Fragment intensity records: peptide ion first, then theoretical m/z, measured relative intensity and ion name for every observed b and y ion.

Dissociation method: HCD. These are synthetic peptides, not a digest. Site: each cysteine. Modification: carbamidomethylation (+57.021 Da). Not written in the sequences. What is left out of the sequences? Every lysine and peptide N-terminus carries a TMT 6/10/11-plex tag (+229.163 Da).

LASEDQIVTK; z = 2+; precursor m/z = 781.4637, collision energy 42
343.2543 98 b1
376.2757 65 y1
414.2914 57 b2
477.3234 76 y2
501.3234 27 b3
576.3918 52 y3
610.3402 3 y9^2
630.3660 26 b4
689.4759 18 y4
745.3929 100 b5
817.5345 19 y5
873.4515 85 b6
932.5614 6 y6
986.5356 32 b7
1061.6040 4 y7
1085.6040 11 b8
1148.6360 5 y8
1186.6517 3 b9
1219.6731 6 y9

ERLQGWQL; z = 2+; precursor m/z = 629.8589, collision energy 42
132.1019 70 y1
260.1605 30 y2
359.2128 85 b1
378.7319 55 b4^2
407.2426 97 b5^2
446.2398 18 y3
500.2823 100 b6^2
515.3139 67 b2
564.3116 79 b7^2
628.3979 67 b3
756.4565 33 b4
813.4780 91 b5
900.5050 30 y7
999.5573 48 b6

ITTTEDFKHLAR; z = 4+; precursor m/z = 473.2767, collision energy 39
175.1190 62 y1
246.1561 44 y2
248.6532 49 y4^2
285.1905 10 y5^3
334.2133 18 y6^3
343.2543 100 b1
359.2401 67 y3
372.5556 11 y7^3
415.5698 3 y8^3
427.2821 55 y5^2
444.3019 83 b2
449.2524 4 y9^3
496.2990 55 y4
500.8163 79 y6^2
545.3496 50 b3
558.3298 79 y7^2
622.8511 58 y8^2
646.3973 19 b4
673.3749 28 y9^2
697.9002 13 b8^2
723.8987 5 y10^2
766.4297 2 b9^2
774.4226 6 y11^2
775.4399 7 b5
890.4669 16 b6